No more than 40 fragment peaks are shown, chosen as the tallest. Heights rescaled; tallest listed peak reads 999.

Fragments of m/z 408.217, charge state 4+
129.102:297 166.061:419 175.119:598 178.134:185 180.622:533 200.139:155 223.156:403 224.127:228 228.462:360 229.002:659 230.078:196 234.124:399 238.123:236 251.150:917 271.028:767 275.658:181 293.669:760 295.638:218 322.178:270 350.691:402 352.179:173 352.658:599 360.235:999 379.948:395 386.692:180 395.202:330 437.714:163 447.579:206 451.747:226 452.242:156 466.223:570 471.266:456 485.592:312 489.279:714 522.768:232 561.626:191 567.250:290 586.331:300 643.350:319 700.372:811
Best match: LHISHDNIGGPEGKR
Match confidence: very strong
Calculated mass: 1628.8383 Da | Cleavages seen: 9 of 14 | Protein's organism: Homo sapiens | Order taken from the database: I3-D6, N7-I8, G13-K14
Labelled peaks: 175.119 = y1+, 360.235 = y3+, 180.622 = y3++, 489.279 = y4+, 586.331 = y5+, 293.669 = y5++, 643.350 = y6+, 322.178 = y6++, 700.372 = y7+, 350.691 = y7++, 379.948 = y14++++, 251.150 = b2+, 352.179 = b6++, 522.768 = b10++, 471.266 = y4-H2O+, 223.156 = a2+, 230.078 = int DN

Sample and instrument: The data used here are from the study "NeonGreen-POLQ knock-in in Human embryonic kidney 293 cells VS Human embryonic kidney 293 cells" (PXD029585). Origin (species): Homo sapiens. Conditions of this sample: strain: HEK-293T; material: nuclear extract; extract: mNeonGreen-Trap immunoprecipitation. Protease used: trypsin. Mass spectrometer: Orbitrap Exploris 480. Fragmentation method: HCD.